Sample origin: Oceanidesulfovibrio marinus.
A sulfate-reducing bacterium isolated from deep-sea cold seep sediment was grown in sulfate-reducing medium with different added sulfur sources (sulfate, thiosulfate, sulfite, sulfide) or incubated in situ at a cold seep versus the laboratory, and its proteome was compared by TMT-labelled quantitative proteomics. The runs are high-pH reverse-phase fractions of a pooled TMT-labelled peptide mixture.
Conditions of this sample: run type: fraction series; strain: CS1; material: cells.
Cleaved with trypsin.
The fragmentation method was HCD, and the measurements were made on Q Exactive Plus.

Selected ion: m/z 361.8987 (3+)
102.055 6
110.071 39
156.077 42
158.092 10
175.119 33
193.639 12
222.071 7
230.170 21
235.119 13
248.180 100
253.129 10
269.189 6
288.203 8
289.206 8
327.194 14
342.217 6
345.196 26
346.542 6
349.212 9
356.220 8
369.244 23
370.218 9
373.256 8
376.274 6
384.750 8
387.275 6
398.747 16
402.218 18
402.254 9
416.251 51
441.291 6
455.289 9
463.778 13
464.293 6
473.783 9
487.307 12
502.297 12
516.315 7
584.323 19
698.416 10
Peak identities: y1 at 175.119, y2 at 288.203, y3 at 387.275, b4 at 584.323, b5^2 at 349.212, b6^2 at 398.747, b7^2 at 455.289, y1-17 at 158.092, parent-17^3 at 356.220
Top candidate: QIRWIVLR (confidence 95%)
Mods: none
Molecular formula: C51H86N16O10
Calculated mass: 1082.6713 Da
Bond coverage: 4 of 7
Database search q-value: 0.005
Taxon: Oceanidesulfovibrio marinus
Stretches of unproven order: Q1-W4